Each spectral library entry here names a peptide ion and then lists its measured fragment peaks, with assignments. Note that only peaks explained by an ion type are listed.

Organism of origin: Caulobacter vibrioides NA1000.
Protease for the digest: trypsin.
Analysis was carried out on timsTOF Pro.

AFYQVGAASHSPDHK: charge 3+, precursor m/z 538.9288
(266.161,15%) = y2-H2O
(284.169,17%) = y2
(292.128,44%) = internal YQ
(391.196,11%) = internal YQV
(395.186,11%) = y7-H2O^2
(399.197,9%) = y3
(439.197,11%) = internal FYQ
(475.229,9%) = y9^2
(478.237,21%) = y4-H2O
(496.253,25%) = y4
(510.229,17%) = b4
(544.274,10%) = y11-H2O^2
(565.269,12%) = y5-H2O
(583.282,39%) = y5
(608.293,57%) = y12-H2O^2
(617.300,16%) = y12^2
(617.806,17%) = y12^2 iso1
(690.327,9%) = y13-NH3^2
(698.836,36%) = y13^2
(702.327,10%) = y6-H2O
(807.376,23%) = y7
(860.407,10%) = y8-H2O
(878.406,18%) = y8
(931.442,11%) = y9-H2O
(949.436,10%) = y9
(988.463,15%) = y10-H2O
(1006.472,100%) = y10
(1105.538,88%) = y11
Probability: 0.99